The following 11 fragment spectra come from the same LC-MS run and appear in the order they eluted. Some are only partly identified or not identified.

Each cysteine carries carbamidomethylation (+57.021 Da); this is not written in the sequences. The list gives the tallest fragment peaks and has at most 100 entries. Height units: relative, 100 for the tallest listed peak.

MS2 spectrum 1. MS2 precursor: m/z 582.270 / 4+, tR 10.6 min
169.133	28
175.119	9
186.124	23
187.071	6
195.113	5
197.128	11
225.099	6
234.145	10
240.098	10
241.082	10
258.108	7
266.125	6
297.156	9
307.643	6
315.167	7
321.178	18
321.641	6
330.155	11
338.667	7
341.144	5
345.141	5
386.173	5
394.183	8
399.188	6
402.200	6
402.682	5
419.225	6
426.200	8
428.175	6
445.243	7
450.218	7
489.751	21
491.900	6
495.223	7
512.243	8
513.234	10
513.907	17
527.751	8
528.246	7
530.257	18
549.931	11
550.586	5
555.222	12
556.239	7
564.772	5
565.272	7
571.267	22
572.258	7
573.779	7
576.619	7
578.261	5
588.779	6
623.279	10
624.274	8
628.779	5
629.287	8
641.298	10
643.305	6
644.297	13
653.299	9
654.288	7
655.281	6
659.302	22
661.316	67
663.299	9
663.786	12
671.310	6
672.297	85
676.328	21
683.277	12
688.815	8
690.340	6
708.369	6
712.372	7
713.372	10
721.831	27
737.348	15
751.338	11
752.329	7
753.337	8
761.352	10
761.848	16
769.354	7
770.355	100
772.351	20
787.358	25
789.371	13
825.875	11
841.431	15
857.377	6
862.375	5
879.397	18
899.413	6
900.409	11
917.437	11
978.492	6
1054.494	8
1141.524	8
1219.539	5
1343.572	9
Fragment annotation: y14(2+) at 770.355, y12(2+) at 672.297, y6 at 661.316, internal PV-CO at 169.133, y13(2+) at 721.831, b7 at 787.358, b2 at 186.124, y10(2+) at 571.267, b6 at 659.302, y7-NH3 at 772.351, y3 at 321.178, b5 at 530.257, y14(3+) at 513.907, y14-NH3(2+) at 761.848, y7 at 789.371, y6-NH3 at 644.297, y12-NH3(2+) at 663.786, b6(2+) at 330.155, y8 at 917.437, internal PV at 197.128, y15-NH3(2+) at 825.875, y8-NH3 at 900.409, internal PVSDSH at 623.279, y14-H2O(2+) at 761.352, internal QE-H2O at 240.098, b6-H2O at 641.298, b14(3+) at 513.234, y2 at 234.145, b3-H2O at 297.156, y12-H2O(2+) at 663.299, y12 at 1343.572, y9(2+) at 527.751, y10 at 1141.524, b5-H2O at 512.243, b7(2+) at 394.183, y9 at 1054.494, y4 at 450.218, internal QE at 258.108, b3 at 315.167, b14(2+) at 769.354, internal HQ at 266.125, y6-H2O at 643.305, internal PVSD at 399.188, y18(3+) at 671.310, b4 at 402.200, internal SH at 225.099, b6-NH3(2+) at 321.641, y8-H2O at 899.413, internal PNES at 428.175, y11(2+) at 628.779, internal PNE at 341.144, internal ESQ at 345.141
Assignment: GKESQEQPVSDSHQQPNESSK, 99%
Formula: C93H148N30O40; Order not fixed by the main ion series: G1-K2, P16-N17, S20-K21

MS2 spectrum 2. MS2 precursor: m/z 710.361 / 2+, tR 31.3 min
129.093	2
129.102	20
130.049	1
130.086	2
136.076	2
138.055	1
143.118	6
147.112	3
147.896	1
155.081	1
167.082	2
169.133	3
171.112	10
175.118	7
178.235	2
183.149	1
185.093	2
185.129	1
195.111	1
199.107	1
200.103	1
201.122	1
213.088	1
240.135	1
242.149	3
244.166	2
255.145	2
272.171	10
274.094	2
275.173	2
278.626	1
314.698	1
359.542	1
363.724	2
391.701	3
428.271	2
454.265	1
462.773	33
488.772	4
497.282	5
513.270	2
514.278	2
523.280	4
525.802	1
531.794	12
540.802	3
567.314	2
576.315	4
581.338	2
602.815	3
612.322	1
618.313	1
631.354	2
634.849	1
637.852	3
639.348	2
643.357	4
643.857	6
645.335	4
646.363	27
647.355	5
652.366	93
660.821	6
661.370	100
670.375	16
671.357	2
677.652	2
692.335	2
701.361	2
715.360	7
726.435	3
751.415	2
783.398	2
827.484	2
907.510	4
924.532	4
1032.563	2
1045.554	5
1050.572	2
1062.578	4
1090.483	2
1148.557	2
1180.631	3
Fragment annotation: parent-H3PO4(2+) at 661.370, y9(2+) at 462.773, y2 at 272.171, b2 at 171.112, y1 at 175.118, a2 at 143.118, y10-H3PO4(2+) at 497.282, y12-H3PO4(2+) at 576.315, y9-NH3 at 907.510, y9 at 924.532, y7 at 726.435, b3 at 242.149, y11-H3PO4(2+) at 540.802, b12-H3PO4 at 1050.572, y3 at 428.271, y7(2+) at 363.724, y8 at 827.484, y2-NH3 at 255.145, internal PT at 199.107, internal LA at 185.129
Assignment: GLASS(ph)PTGGALRPR, 98%
Formula: C56H99N20O21P; Order not fixed by the main ion series: G1-L2, S4-S5, G8-L11

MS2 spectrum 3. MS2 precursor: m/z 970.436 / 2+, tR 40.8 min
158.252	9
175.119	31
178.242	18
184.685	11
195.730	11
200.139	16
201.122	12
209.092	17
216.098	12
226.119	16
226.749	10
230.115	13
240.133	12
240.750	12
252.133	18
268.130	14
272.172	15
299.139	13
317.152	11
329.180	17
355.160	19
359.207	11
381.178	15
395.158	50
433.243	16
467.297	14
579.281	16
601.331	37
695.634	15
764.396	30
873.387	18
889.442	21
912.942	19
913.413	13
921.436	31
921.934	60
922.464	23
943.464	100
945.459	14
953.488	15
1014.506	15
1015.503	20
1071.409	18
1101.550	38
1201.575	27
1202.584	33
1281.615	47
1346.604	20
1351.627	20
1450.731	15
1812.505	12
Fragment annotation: y8 at 943.464, parent-H3PO4(2+) 13C at 921.934, y10 at 1101.550, y5 at 601.331, parent-H3PO4(2+) at 921.436, y1 at 175.119, b3 at 329.180, b2 at 200.139, y9 at 1014.506
Assignment: AKEVS(ph)PM(ox)SAPNMPSIER, 85%; else something else, 15%
Formula: C77H131N22O30PS2; Order not fixed by the main ion series: A1-K2, V4-M7, P10-M12, P13-E16

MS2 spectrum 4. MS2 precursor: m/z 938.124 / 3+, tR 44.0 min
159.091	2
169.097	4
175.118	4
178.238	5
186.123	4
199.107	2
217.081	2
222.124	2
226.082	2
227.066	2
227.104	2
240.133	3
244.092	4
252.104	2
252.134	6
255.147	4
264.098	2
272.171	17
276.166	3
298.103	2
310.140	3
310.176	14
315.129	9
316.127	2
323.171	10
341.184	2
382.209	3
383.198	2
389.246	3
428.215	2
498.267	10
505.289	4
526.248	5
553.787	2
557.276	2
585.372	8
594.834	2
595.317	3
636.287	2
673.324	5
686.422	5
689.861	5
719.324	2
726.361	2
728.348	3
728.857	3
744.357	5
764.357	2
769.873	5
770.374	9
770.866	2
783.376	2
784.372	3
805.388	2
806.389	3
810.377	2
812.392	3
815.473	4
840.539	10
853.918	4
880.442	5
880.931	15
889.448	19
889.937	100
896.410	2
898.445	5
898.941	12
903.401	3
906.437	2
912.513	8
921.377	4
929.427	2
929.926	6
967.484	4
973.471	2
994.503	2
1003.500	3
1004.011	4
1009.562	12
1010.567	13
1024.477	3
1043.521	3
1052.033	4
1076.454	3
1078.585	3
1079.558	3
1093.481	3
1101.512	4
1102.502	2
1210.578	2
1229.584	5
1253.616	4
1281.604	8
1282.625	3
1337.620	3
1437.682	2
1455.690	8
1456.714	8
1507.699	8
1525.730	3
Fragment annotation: y9 13C at 1010.567, y9 at 1009.562, b3 at 315.129, y5 at 585.372, y8 at 912.513, y6 at 686.422, b2 at 244.092, y1 at 175.118, y3-H2O(2+) at 186.123, y9(2+) at 505.289, y7 at 815.473, y10-H3PO4 at 1078.585, y2 at 276.166, y3 at 389.246, b6-H2O at 595.317, b2-NH3 at 227.066, b4 at 428.215, b3-NH3 at 298.103, b17-NH3(2+) at 810.377, b2-H2O at 226.082
Assignment: QDAIGKPPPSSTSAGNQS(ph)PPETPVLTR, 80%; else something else, 20%

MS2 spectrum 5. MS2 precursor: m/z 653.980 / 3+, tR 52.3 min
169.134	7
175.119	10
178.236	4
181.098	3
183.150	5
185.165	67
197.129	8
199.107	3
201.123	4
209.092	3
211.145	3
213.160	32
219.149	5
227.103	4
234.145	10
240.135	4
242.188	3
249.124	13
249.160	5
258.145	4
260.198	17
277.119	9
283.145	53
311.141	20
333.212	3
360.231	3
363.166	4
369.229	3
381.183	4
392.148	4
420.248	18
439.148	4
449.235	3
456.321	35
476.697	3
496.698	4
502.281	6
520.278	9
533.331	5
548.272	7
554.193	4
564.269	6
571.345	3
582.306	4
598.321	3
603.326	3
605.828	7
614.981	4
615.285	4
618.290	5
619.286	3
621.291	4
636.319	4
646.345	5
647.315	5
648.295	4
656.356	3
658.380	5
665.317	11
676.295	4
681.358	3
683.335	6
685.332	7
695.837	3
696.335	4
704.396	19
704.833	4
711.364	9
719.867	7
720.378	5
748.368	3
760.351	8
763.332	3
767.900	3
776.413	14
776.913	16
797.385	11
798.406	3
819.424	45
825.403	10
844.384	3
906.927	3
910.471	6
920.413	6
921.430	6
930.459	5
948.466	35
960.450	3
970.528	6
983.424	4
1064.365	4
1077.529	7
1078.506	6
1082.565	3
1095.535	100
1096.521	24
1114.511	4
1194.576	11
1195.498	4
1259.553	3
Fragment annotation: a2 at 283.145, y4 at 456.321, b2 at 311.141, y2 at 260.198, y14-H3PO4(2+) 13C at 776.913, y14-H3PO4(2+) at 776.413, y14(2+) at 825.403, y10-H3PO4(2+) at 520.278, y13-NH3(2+) at 760.351, y13-H3PO4(2+) at 719.867, y9 at 970.528, y6 at 658.380, y11(2+) at 647.315, y12(2+) at 704.833, y2-H2O at 242.188, y11-H3PO4(2+) at 598.321, y5 at 571.345, y15(2+) at 906.927
Assignment: FYLQDRS(ph)PSQSDPVLK, 90%; else FYLQDRSPS(ph)QSDPVLK, 5%
Same sequence; the site is what is uncertain.
Formula: C84H131N22O30P; Order not fixed by the main ion series: L3-Q4, R6-S7, P8-Q10, P13-V14, L15-K16
Another precursor seems to contribute: IVFEDGNISVSK/2 at m/z 654.35, with b2 at 213.160, y2 at 234.145, y3 at 333.212, b3 at 360.231, y4 at 420.248, y5 at 533.331, y7 at 704.396, y8 at 819.424, y9 at 948.466, y10 at 1095.535

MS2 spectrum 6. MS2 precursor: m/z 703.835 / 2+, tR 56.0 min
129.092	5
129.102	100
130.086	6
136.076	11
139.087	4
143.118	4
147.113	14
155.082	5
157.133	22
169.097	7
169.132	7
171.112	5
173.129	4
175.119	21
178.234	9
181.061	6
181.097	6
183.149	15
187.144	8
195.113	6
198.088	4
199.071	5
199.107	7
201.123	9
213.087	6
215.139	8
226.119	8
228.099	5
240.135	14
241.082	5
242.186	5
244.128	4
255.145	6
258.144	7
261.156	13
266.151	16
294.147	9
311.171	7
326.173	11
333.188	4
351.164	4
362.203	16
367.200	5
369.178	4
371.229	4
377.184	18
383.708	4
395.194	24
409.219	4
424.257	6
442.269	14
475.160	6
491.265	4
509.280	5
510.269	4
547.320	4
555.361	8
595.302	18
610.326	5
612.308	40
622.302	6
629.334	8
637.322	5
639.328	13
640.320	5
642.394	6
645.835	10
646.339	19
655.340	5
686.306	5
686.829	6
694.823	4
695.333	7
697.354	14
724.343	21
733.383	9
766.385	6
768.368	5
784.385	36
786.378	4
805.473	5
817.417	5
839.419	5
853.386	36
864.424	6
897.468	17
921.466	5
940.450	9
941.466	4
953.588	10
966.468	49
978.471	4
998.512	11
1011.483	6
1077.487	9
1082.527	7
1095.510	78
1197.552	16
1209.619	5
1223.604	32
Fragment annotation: y1-H2O at 129.102, y7 at 784.385, y8 at 897.468, y3 at 362.203, y1 at 147.113, y6 at 697.354, y2 at 261.156, y9 at 998.512, b3-H3PO4 at 311.171, y1-NH3 at 130.086, y5 at 610.326, y4-H2O at 491.265, parent-H2O(2+) at 694.823, y2-NH3 at 244.128, b2-H3PO4 at 198.088
Assignment: QS(ph)LTLSSTFTNK, 75%; else QSLT(ph)LSSTFTNK, 10%
Same sequence; the site is what is uncertain.

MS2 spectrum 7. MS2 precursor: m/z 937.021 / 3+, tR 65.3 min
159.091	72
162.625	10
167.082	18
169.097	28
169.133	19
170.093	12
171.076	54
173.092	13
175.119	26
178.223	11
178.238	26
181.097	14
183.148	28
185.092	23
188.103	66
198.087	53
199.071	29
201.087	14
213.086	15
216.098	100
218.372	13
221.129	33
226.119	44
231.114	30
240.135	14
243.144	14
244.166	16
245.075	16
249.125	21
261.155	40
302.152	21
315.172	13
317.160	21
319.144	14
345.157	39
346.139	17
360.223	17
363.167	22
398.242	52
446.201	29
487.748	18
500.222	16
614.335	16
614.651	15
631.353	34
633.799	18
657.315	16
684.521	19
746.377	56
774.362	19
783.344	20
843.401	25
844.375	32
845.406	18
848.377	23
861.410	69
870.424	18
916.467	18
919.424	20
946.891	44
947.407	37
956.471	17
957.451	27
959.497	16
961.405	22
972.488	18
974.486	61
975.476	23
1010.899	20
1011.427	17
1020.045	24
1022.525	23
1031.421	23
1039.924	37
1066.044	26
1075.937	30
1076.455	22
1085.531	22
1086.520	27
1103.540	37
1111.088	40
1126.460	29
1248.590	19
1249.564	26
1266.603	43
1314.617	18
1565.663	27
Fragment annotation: b2 at 216.098, W immonium at 159.091, y7 at 861.410, a2 at 188.103, y8 at 974.486, y6 at 746.377, b2-H2O at 198.087, y10 at 1266.603, y2 at 261.155, b3-H2O at 345.157, y9 at 1103.540, y5 at 631.353, internal TF-CO at 221.129, y7-NH3 at 844.375, internal TF-H2O at 231.114, b2-NH3 at 199.071, b4-H2O at 446.201, y8-NH3 at 957.451, y13-H3PO4 at 1565.663, y9-NH3 at 1086.520, y10-NH3 at 1249.564, y7-H2O at 843.401, y9-H2O at 1085.531, b3 at 363.167, internal TF at 249.125, y13-H3PO4(2+) at 783.344, y10-H2O at 1248.590, y10(2+) at 633.799, y8(2+) at 487.748, y8-H2O at 956.471, b3-NH3 at 346.139, y3 at 360.223, internal ED at 245.075, y5-NH3 at 614.335, y2-H2O at 243.144, internal TA at 173.092
Assignment: NTFTAWS(ph)EEDS(ph)DYEIDDRDVNK, 85%; else something else, 15%
Formula: C112H163N29O52P2; Order not fixed by the main ion series: N1-T2, T4-D12, R18-D19, N21-K22

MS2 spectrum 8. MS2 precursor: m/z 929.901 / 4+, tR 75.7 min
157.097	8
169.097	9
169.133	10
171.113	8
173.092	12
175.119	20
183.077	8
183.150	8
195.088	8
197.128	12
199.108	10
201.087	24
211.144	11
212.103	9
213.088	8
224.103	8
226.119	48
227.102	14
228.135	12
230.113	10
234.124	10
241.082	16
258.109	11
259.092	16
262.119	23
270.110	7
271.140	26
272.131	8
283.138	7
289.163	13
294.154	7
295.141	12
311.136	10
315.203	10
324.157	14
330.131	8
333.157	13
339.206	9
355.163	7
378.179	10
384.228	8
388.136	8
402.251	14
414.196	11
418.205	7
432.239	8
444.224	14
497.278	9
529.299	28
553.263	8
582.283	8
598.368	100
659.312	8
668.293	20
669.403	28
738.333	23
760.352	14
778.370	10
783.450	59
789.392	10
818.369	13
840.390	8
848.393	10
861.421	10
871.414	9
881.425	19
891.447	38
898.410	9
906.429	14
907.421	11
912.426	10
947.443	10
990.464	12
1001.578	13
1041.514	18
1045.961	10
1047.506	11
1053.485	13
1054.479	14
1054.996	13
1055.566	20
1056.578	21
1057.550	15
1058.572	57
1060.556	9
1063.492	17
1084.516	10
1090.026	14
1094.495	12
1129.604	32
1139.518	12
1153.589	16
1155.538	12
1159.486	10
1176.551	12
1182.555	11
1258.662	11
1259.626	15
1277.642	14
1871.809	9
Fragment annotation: y5 at 598.368, y7 at 783.450, y10 at 1058.572, y11 at 1129.604, y6 at 669.403, b3 at 271.140, y1 at 175.119, y3 at 402.251, y2 at 289.163, internal NFA at 333.157, internal EAG at 258.109, y12 at 1258.662, y2-NH3 at 272.131, b2 at 157.097, internal AEE at 330.131, internal EEE at 388.136, internal NAP at 283.138, b4 at 418.205
Assignment: GVNFAEEPMRSDS(ph)ENGEEEEAAEAGAFNAPVINR, 45%; else GVNFAEEPMRS(ph)DSENGEEEEAAEAGAFNAPVINR, 40%
Same sequence; the site is what is uncertain.

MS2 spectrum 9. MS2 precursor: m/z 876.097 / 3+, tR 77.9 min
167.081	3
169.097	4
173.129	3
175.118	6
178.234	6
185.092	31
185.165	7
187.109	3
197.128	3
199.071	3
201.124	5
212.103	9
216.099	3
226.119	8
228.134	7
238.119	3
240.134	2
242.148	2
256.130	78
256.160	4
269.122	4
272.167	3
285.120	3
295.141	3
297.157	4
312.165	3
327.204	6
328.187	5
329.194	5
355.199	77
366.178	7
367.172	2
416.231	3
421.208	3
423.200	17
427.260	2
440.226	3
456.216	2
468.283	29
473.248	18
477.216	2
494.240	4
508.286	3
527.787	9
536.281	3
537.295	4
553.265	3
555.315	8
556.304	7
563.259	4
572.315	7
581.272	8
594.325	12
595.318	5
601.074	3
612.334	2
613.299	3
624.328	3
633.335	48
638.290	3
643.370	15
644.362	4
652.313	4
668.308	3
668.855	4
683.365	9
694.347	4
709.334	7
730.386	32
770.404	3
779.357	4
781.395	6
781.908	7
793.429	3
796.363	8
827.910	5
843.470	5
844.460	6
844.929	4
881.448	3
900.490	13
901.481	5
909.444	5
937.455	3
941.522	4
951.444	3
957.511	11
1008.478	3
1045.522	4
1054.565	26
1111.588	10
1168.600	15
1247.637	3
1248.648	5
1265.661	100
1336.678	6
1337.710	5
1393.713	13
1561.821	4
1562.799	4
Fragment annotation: y15 at 1265.661, b3 at 256.130, b4 at 355.199, y15(2+) at 633.335, y8 at 730.386, b2 at 185.092, b5 at 468.283, y12 at 1054.565, y5 at 473.248, internal PGGPGG at 423.200, y14 at 1168.600, y17 at 1393.713, y10 at 900.490, b7-H2O at 594.325, y11 at 957.511, y13 at 1111.588, b8 at 683.365, y12(2+) at 527.787, internal PGG at 212.103, b6 at 555.315, internal PAG at 226.119, internal PGGPG at 366.178, a3 at 228.134, y13(2+) at 556.304, y6 at 572.315, a4 at 327.204, y1 at 175.118, internal LS at 201.124, y15-NH3 at 1248.648, y3 at 329.194, y9 at 843.470, internal PAGA at 297.157, internal PA at 169.097, internal GGPG at 269.122, y16(2+) at 668.855, y19 at 1561.821, y15-H2O(2+) at 624.328, y4 at 416.231, y3-NH3 at 312.165, b3-H2O at 238.119, b9 at 770.404, b2-H2O at 167.081, y15-H2O at 1247.637, internal LS-CO at 173.129, internal SGA at 216.099, b7 at 612.334, y5-NH3 at 456.216
Assignment: (ac)-AAAVLSGASAGS(ph)PAGAPGGPGGLSAVGSGPR, 98%
Formula: C107H177N34O41P; Order not fixed by the main ion series: A1-A2, A10-S12, P13-A14, S24-A25, G29-P30

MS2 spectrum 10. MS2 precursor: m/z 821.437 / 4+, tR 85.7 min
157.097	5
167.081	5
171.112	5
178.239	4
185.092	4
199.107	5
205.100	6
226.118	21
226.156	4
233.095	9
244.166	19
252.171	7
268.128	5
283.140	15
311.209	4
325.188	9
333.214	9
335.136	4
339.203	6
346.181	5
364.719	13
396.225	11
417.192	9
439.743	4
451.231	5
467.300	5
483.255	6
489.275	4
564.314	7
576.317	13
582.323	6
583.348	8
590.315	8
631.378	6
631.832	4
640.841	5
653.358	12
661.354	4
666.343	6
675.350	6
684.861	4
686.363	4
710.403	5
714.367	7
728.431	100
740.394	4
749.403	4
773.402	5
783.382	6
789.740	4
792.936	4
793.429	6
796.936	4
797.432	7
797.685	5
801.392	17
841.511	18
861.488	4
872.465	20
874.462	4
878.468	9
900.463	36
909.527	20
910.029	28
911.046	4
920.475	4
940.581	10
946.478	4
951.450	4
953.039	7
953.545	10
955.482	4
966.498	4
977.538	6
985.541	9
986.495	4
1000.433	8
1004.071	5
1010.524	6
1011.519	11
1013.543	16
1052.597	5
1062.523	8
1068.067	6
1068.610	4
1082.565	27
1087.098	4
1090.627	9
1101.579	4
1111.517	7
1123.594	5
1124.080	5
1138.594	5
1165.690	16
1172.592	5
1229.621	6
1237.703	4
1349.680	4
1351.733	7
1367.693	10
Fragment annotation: y7 at 728.431, b8 at 900.463, y18(2+) 13C at 910.029, b10-H3PO4 at 1082.565, internal PQ at 226.118, a8 at 872.465, y18(2+) at 909.527, y8 at 841.511, b7 at 801.392, b9 at 1013.543, y11 at 1165.690, internal PGQ at 283.140, y7(2+) at 364.719, internal APQV at 396.225, y9 at 940.581, y19(2+) 13C at 953.545, b13-H3PO4 at 1367.693, b3 at 417.192, a2 at 233.095, internal PQV at 325.188, y3 at 333.214, y11(2+) at 583.348, b11-H3PO4(2+) at 590.315, b6 at 714.367, y19(2+) at 953.039, b7-H2O at 783.382, internal PGAL at 339.203, internal PGALKD at 582.323, y6 at 631.378, b20-H3PO4(2+) at 1010.524, internal PGQLS at 483.255, b12-H3PO4(2+) at 640.841, internal PT at 199.107, internal PS-H2O at 167.081, a7 at 773.402, internal PT-CO at 171.112, internal PGALK at 467.300, internal PS-CO at 157.097, a6 at 686.363, parent-H3PO4(4+) at 796.936, internal PS at 185.092, b27(3+) at 946.478, b18(2+) at 966.498
Assignment: MERPSISVIS(ph)PTSPGALKDAPQVLPGQLSVK, 95%
Formula: C141H241N38O47PS; Order not fixed by the main ion series: M1-R3, P4-I6, S10-T12, P14-K18, D19-A20, P21-Q22, G26-Q27, S29-K31

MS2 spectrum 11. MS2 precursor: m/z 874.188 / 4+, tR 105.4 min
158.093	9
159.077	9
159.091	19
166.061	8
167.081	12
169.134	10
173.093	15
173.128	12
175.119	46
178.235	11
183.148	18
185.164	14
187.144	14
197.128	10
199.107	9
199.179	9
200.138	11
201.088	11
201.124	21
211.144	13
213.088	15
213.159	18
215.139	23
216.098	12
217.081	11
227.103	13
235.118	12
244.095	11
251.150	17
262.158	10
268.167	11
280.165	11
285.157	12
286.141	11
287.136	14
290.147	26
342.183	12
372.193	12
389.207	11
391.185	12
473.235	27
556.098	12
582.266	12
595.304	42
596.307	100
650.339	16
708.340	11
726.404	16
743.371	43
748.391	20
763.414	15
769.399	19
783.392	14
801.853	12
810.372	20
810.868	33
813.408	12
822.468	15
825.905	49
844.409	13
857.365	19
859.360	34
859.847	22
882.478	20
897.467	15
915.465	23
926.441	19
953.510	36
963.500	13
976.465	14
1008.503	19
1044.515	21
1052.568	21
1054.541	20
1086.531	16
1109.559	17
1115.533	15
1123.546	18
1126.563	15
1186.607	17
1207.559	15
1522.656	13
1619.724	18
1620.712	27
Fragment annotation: y1 at 175.119, y6 at 743.371, b9 at 953.510, y14(2+) at 859.360, y14-H3PO4(2+) 13C at 810.868, y2 at 290.147, b10 at 1052.568, y14-H3PO4(2+) at 810.372, b8 at 882.478, W immonium at 159.091, b7 at 769.399, y8-H3PO4 at 926.441, y18-H3PO4(2+) at 1008.503, y14-H3PO4 at 1619.724, internal TNA at 287.136, y13-H3PO4 at 1522.656, internal NAV at 285.157, b3 at 342.183, y6(2+) at 372.193, y1-NH3 at 158.093
Assignment: MPIIQDALAVLTNAVIIPHSGWENS(ph)PLQDDR, 85%; else something else, 15%
Formula: C151H242N41O50PS; Order not fixed by the main ion series: M1-I3, I4-A7, L11-I17, P18-S25, P26-D29

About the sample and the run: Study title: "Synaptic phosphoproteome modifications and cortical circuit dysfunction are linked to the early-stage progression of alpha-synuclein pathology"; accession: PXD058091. Material from Mus musculus was analysed. Recorded for this sample: strain: C57; material: sensorimotor cortex homogenate; treatment: monomeric alpha-synuclein (control); time: 3 months post-injection; extract: phosphopeptide enrichment (PolyMAC). Cleaved with trypsin. Data were collected with HCD fragmentation on Orbitrap Fusion Lumos.